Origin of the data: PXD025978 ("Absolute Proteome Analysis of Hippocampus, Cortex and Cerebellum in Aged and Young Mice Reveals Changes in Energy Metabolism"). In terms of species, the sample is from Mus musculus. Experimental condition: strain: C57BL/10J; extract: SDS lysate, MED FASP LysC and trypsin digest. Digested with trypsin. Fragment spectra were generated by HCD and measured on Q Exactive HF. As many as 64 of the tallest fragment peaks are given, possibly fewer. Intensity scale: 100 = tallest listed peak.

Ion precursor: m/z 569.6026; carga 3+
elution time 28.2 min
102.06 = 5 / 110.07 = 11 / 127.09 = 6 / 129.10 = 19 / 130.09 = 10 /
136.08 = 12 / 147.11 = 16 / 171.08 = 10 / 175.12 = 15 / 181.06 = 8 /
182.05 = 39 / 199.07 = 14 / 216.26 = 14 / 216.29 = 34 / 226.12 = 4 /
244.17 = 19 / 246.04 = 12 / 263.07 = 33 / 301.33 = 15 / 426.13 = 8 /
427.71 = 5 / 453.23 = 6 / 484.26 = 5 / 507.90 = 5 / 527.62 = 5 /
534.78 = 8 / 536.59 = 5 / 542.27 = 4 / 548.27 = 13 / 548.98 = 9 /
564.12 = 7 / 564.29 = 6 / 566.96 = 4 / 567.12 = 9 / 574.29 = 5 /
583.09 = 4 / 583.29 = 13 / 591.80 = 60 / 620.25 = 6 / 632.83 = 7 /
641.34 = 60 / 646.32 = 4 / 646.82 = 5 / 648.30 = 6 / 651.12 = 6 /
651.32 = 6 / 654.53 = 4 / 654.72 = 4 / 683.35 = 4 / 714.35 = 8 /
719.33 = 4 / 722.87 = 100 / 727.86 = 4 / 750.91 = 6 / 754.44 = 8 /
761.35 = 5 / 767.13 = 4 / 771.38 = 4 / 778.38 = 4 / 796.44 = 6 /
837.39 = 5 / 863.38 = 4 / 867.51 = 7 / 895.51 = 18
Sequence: DM(ox)YVNTIGHREAER
Probability: 99%
PTMs: oxidation on M2; Elemental formula: C70H111N23O25S; Bond coverage: 7 of 13; Source protein: Enoyl-CoA delta isomerase 1, mitochondrial (Eci1, P42125); Species: Mus musculus; Order not fixed by the main ion series: D1-M2, G8-E13
Peak labels: immonium E (102.06); immonium H (110.07); immonium Y (136.08); y_1 (175.12); b_2-CH4SO (199.07); b_2 (263.07); b_3 (426.13); y_7++ (427.71); y_8++ (484.26); y_9++ (534.78); precursor-CH4SO+++ (548.27); y_10-NH3++ (583.29); y_10++ (591.80); y_11-NH3++ (632.83); y_11++ (641.34); y_12-NH3++ (714.35); y_12++ (722.87); y_7-NH3 (837.39)